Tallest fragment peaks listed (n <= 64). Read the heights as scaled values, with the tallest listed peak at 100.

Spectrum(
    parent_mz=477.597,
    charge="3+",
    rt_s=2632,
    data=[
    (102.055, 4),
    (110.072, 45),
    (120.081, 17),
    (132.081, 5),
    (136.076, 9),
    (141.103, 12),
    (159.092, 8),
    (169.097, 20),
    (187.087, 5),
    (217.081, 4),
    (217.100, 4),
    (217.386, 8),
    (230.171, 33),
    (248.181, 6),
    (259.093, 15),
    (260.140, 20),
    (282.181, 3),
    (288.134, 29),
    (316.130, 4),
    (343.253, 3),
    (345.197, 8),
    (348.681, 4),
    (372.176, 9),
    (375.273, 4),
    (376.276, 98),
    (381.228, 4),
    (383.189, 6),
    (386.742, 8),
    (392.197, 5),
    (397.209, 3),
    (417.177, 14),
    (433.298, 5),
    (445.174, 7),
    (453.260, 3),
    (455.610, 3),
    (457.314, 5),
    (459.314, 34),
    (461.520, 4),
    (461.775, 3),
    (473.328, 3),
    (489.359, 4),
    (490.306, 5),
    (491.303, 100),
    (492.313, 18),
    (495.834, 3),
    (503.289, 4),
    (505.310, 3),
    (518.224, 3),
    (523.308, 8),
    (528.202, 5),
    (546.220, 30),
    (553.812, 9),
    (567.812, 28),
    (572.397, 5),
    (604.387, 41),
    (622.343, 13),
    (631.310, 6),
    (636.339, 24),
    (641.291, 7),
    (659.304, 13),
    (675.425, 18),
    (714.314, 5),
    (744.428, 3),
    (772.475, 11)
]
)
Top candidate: TWEEIPALDK(tmt) (very strong, 99%)
Bonds covered: 8 of 9
From protein: Maltose/maltodextrin-binding periplasmic protein (malE, P0AEX9)
Location: 154-163
Observed mass: 1429.769 Da
Explained peaks:
  102.055 immonium E
  141.103 internal PA-CO
  159.092 immonium W
  169.097 internal PA
  230.171 tag ion
  259.093 internal EE
  260.140 a2
  282.181 internal IPA
  288.134 b2
  316.130 internal WE
  372.176 internal EEI
  376.276 y1
  386.742 y5++
  397.209 internal PALD
  417.177 b3
  445.174 internal WEE
  491.303 y2
  518.224 a4
  546.220 b4
  604.387 y3
  631.310 a5
  641.291 b5-H2O
  659.304 b5
  675.425 y4
  772.475 y5

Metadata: Organism(s): Rattus norvegicus. The sample: material: adenohypophysis; multiplexed conditions: negative control and GnRH (gonadorelin) treated. The sample was digested using trypsin. Run on Q Exactive HF, fragmented with HCD.